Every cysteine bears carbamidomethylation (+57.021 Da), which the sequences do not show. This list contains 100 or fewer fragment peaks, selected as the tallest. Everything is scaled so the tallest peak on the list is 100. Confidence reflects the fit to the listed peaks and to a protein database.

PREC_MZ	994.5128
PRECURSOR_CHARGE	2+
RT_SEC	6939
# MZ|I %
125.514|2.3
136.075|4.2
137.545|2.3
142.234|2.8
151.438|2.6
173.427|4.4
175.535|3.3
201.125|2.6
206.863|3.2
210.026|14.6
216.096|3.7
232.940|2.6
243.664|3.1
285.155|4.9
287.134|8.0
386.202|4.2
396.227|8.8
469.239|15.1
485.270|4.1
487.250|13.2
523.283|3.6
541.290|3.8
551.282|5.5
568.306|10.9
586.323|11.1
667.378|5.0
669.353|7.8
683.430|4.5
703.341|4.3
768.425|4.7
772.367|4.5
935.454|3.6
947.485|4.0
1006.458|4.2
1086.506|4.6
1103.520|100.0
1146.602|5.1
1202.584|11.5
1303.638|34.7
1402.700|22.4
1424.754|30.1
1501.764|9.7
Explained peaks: y(3) = 396.227, y(6) = 772.367, y(8) = 1006.458, y(9) = 1103.520, y(10) = 1202.584, y(11) = 1303.638, y(12) = 1402.700, y(13) = 1501.764, b(2) = 201.125, b(5) = 487.250, b(6) = 586.323, y(9)-NH3 = 1086.506, b(5)-H2O = 469.239, b(6)-H2O = 568.306, b(7)-H2O = 667.378, b(8)-H2O = 768.425, int. TN = 216.096, int. NAV = 285.155, int. TNA = 287.134, int. VTNA = 386.202, Imm-Y = 136.075
Putative IDs:
#1 TVTNAVVTVPAYFNDSQR[+6.0201] [high]
Calculated mass: 1987.0106 Da
Mass error: +0.2 ppm
Bond coverage: 9 of 17
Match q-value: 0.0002
From protein: Heat shock cognate 71 kDa protein (HSPA8, P11142)
Taxon: Homo sapiens
Neutral mass: 1987.011 Da

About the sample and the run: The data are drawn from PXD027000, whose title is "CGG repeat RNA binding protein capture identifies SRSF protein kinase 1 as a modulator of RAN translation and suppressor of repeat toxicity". Taxonomy: Homo sapiens. Recorded for this sample: strain: HEK293T; material: cells; extract: FLAG pull-down of PP7-tagged RNA. Protease: trypsin. Peptides were fragmented with HCD and the spectra were recorded on Orbitrap Fusion.